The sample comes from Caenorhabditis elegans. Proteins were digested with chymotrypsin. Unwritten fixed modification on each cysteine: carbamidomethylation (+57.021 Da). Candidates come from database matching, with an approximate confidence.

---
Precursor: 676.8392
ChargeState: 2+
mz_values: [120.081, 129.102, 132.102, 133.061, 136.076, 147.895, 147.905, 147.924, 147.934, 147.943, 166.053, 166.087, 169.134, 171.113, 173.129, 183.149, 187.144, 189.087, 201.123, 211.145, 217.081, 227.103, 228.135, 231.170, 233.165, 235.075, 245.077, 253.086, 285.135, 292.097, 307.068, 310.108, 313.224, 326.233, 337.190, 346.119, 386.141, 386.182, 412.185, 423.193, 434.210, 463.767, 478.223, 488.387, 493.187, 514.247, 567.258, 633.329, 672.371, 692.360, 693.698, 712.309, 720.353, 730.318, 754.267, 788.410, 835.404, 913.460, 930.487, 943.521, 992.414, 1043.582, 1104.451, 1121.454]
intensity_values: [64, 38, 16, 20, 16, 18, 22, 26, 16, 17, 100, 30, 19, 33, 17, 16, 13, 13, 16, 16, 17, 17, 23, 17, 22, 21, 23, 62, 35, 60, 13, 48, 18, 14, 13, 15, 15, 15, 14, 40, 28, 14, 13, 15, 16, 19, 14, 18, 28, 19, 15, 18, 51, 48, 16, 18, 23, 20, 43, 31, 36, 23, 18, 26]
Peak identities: [(120.08, "imm F"), (166.05, "y1"), (189.09, "y2-CH4SO"), (211.15, "b2-NH3"), (235.08, "y2-H2O"), (253.09, "y2"), (292.10, "y3-H2O"), (310.11, "y3"), (346.12, "int(CAN)"), (423.19, "y4"), (493.19, "int(CANF)"), (633.33, "y6"), (692.36, "a6"), (720.35, "b6"), (913.46, "b8-NH3"), (930.49, "b8"), (1043.58, "b9")]
Best hit: KVCANFPILGSM[Oxidation] [fairly high]
PTMs: oxidation on M12 | Precursor error: +0.8 ppm | Share of listed intensity explained: 39% | Cleavages seen: 5 of 11 | From protein: Nuclear Pore complex Protein (npp-9, Q86G90) | Residues: 348-359 | Organism: Caenorhabditis elegans | Measured neutral mass: 1351.664 Da | Termini: one end was not made by the enzyme | Residues whose order the peaks leave open: K1-F6, P7-I8